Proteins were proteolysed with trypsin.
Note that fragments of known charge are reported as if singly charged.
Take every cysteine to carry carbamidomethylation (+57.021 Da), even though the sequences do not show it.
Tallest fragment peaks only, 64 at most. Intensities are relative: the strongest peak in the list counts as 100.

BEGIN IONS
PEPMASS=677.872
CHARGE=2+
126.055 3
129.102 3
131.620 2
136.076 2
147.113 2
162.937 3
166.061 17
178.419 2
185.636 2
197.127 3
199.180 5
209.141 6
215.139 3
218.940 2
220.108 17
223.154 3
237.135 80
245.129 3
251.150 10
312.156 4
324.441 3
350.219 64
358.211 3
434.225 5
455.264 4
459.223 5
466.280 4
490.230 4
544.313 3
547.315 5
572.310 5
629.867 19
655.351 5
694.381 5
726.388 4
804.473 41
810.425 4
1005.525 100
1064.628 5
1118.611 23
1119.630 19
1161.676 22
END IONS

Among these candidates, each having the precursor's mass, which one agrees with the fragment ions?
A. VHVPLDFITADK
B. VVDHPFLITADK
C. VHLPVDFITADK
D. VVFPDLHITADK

C. b and y ions matched to peaks: 6 for A, 3 for B, 8 for C and 3 for D.

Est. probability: 99%
Peak identities: 1005.525 y9, 237.135 b2, 350.219 b3, 1118.611 y10, 251.150 int(HL), 209.141 a2, 572.310 int(PVDFI), 434.225 y4, 694.381 y6, 459.223 int(PVDF), 547.315 y5, 312.156 int(PVD), 223.154 int(HL-CO), 197.127 int(PV), 129.102 y1-H2O, 215.139 int(IT), 147.113 y1